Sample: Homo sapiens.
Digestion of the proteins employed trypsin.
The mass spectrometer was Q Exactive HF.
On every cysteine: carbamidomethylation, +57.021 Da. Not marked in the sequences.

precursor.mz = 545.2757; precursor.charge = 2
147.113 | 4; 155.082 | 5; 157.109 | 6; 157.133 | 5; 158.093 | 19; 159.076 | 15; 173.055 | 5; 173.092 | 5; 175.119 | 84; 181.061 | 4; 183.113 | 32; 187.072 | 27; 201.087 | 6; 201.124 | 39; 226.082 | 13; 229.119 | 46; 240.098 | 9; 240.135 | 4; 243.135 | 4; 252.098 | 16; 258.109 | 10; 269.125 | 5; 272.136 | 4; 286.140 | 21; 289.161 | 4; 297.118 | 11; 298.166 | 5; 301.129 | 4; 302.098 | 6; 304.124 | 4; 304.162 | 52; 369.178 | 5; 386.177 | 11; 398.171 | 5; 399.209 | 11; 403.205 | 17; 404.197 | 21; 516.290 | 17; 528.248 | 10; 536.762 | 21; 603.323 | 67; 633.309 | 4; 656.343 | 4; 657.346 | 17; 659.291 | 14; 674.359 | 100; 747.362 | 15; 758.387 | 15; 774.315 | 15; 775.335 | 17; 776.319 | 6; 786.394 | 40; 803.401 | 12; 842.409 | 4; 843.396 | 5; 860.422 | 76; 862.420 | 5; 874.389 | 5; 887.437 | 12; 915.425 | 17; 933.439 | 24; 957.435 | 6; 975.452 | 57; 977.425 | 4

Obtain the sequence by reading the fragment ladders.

With m/z 545.2757 and charge 2+, the precursor has a neutral mass of 1088.537 Da.

y ladder as read from the C-terminus, with water plus a proton (19.018) as the base:
y1 175.119: +156.101 = R
y2 304.162: +129.043 = E
y 747.362: +443.200 = a gap that this step does not resolve
y 933.439: +186.077 = W
MH+ exceeds the last y ion by 156.11, corresponding to R

b ladder, starting at 1.007 for a proton, read from the N-terminus:
b 657.346: +656.339 = a gap that this step does not resolve
b 786.394: +129.048 = E
b 915.425: +129.031 = E
Remaining mass between the last b ion and MH+ - H2O: 156.11 = R

The complement of y 747.362 lies 314.16 from b 657.346: a gap that may be K + W, or Q + W (this step gives no order)

Combined: RW<gap 314.16>EER. These steps give only the mass of each gap.

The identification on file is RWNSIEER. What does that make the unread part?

The gap of 314.16 is NSI, calculated 314.159.
Calculated mass 1088.536 Da; observed 1088.537 Da.

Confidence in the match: 95%
Matched peaks: y1 (175.12), y2 (304.16), y6 (747.36), y7 (933.44), b5 (657.35), b6 (786.39), b7 (915.43), y1-H2O (157.11), y1-NH3 (158.09), a7 (887.44), parent-NH3++ (536.76)
Another precursor seems to contribute: LDGEASINNR, charge 2, m/z 544.77; its peaks: b2 (229.12), b3 (286.14), y2 (289.16), y3 (403.21), y4 (516.29), y5 (603.32), y6 (674.36), y7 (803.40), y8 (860.42), y9 (975.45)